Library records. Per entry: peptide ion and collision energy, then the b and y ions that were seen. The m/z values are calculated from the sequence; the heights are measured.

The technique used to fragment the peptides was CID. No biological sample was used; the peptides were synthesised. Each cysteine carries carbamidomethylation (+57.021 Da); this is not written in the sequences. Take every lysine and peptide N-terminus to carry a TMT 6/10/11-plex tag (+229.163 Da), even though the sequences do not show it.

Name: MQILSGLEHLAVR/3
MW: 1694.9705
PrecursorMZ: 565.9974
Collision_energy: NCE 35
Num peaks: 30
175.1190 9 y(1)
274.1874 8 y(2)
298.1874 36 y(5)^2+
345.2245 46 y(3)
361.2107 4 b(1)
362.7086 8 y(6)^2+
419.2507 14 y(7)^2+
447.7614 34 y(8)^2+
458.3085 61 y(4)
489.2693 40 b(2)
491.2774 55 y(9)^2+
547.8195 21 y(10)^2+
595.3674 88 y(5)
602.3533 100 b(3)
604.3615 4 y(11)^2+
619.8419 84 b(9)^2+
668.3908 3 y(12)^2+
676.3839 62 b(10)^2+
711.9025 42 b(11)^2+
715.4374 42 b(4)
724.4100 66 y(6)
761.4366 40 b(12)^2+
802.4694 21 b(5)
837.4941 12 y(7)
859.4909 55 b(6)
894.5156 25 y(8)
972.5750 15 b(7)
981.5476 44 y(9)
1094.6317 4 y(10)
1101.6176 28 b(8)

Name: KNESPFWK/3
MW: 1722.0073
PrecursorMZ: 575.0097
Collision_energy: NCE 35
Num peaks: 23
294.2177 4 b(1)^2+
351.2392 9 b(2)^2+
376.2757 26 y(1)
403.7418 10 y(4)^2+
415.7604 100 b(3)^2+
447.2578 3 y(5)^2+
459.2765 86 b(4)^2+
507.8029 6 b(5)^2+
511.7791 1 y(6)^2+
562.3550 48 y(2)
568.8005 26 y(7)^2+
581.3370 16 b(6)^2+
587.4281 4 b(1)
674.3767 15 b(7)^2+
701.4710 3 b(2)
709.4235 15 y(3)
806.4763 61 y(4)
830.5136 7 b(3)
893.5082 26 y(5)
917.5457 13 b(4)
1022.5508 2 y(6)
1136.5938 3 y(7)
1161.6669 3 b(6)

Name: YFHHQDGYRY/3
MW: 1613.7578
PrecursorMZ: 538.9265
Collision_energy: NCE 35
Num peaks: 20
182.0812 3 y(1)
338.1823 1 y(2)
339.1841 3 b(3)^2+
393.2336 25 b(1)
401.1799 1 y(6)^2+
407.7135 25 b(4)^2+
469.7094 100 y(7)^2+
471.7428 25 b(5)^2+
501.2456 3 y(3)
529.2563 35 b(6)^2+
557.7670 6 b(7)^2+
558.2671 26 y(4)
611.7731 1 y(9)^2+
639.2987 4 b(8)^2+
673.2940 29 y(5)
677.3608 75 b(3)
717.3492 4 b(9)^2+
801.3526 39 y(6)
814.4198 4 b(4)
938.4115 3 y(7)

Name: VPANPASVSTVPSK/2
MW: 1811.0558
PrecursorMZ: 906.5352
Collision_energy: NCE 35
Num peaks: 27
329.2386 24 b(1)
376.2757 9 y(1)
426.2914 1 b(2)
463.3078 3 y(2)
473.7922 1 y(7)^2+
497.3285 4 b(3)
560.3605 100 y(3)
601.3531 1 y(10)^2+
611.3714 21 b(4)
659.4290 11 y(4)
708.4242 1 b(5)
742.4196 16 y(13)^2+
760.4766 8 y(5)
779.4613 4 b(6)
847.5087 28 y(6)
866.4933 6 b(7)
946.5771 7 y(7)
965.5618 8 b(8)
1033.6091 8 y(8)
1052.5938 4 b(9)
1104.6462 2 y(9)
1153.6415 7 b(10)
1201.6990 25 y(10)
1252.7098 25 b(11)
1315.7419 3 y(11)
1436.7947 1 b(13)
1483.8318 43 y(13)

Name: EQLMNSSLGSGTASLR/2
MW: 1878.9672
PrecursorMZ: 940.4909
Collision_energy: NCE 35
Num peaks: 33
288.2030 2 y(2)
359.2128 48 b(1)
375.2350 8 y(3)
446.2722 9 y(4)
474.7591 2 y(10)^2+
487.2714 85 b(2)
547.3198 7 y(5)
575.2966 1 y(12)^2+
600.3555 81 b(3)
604.3413 19 y(6)
640.8168 8 y(13)^2+
691.3734 23 y(7)
697.3588 1 y(14)^2+
731.3959 82 b(4)
748.3948 66 y(8)
761.3881 3 y(15)^2+
845.4388 70 b(5)
861.4789 52 y(9)
948.5109 32 y(10)
1019.5029 39 b(7)
1035.5430 65 y(11)
1132.5870 57 b(8)
1149.5858 88 y(12)
1189.6084 29 b(9)
1276.6405 23 b(10)
1280.6263 100 y(13)
1333.6620 9 b(11)
1393.7104 55 y(14)
1434.7096 13 b(12)
1505.7467 32 b(13)
1521.7689 65 y(15)
1592.7788 10 b(14)
1705.8628 27 b(15)

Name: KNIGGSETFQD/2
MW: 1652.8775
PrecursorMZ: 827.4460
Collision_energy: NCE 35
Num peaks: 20
262.1034 1 y(2)
409.1718 1 y(3)
464.8026 3 b(5)^2+
508.3187 6 b(6)^2+
572.8400 36 b(7)^2+
587.4281 7 b(1)
623.3638 35 b(8)^2+
696.8980 39 b(9)^2+
701.4710 8 b(2)
760.9273 100 b(10)^2+
783.3156 2 y(7)
814.5551 6 b(3)
871.5765 6 b(4)
928.5980 4 b(5)
953.4211 1 y(9)
1015.6301 3 b(6)
1067.4640 1 y(10)
1144.6726 10 b(7)
1245.7203 8 b(8)
1392.7887 7 b(9)

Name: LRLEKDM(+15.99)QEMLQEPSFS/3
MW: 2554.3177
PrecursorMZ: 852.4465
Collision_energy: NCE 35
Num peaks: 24
253.1183 1 y(2)
343.2543 1 b(1)
437.2031 14 y(4)
549.8736 1 b(5)^2+
566.2457 2 y(5)
607.3871 30 b(6)^2+
612.4395 2 b(3)
680.9048 2 b(7)^2+
694.3043 2 y(6)
741.4821 17 b(4)
744.9341 5 b(8)^2+
807.3883 11 y(7)
809.4554 13 b(9)^2+
874.9756 6 b(10)^2+
907.9287 2 y(13)^2+
931.5176 16 b(11)^2+
938.4288 2 y(8)
995.5469 34 b(12)^2+
1028.9921 9 y(15)^2+
1060.0682 100 b(13)^2+
1107.0426 2 y(16)^2+
1152.1106 9 b(15)^2+
1213.7668 5 b(6)
1342.5653 2 y(11)

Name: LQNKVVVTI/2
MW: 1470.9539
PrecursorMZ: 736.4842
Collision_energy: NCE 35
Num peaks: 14
343.2543 3 b(1)
471.3128 12 b(2)
521.3447 36 b(5)^2+
570.8789 67 b(6)^2+
585.3558 2 b(3)
620.4131 100 b(7)^2+
670.9370 52 b(8)^2+
887.6127 2 y(6)
942.6136 1 b(4)
1001.6556 2 y(7)
1041.6821 2 b(5)
1129.7142 4 y(8)
1140.7505 2 b(6)
1239.8190 1 b(7)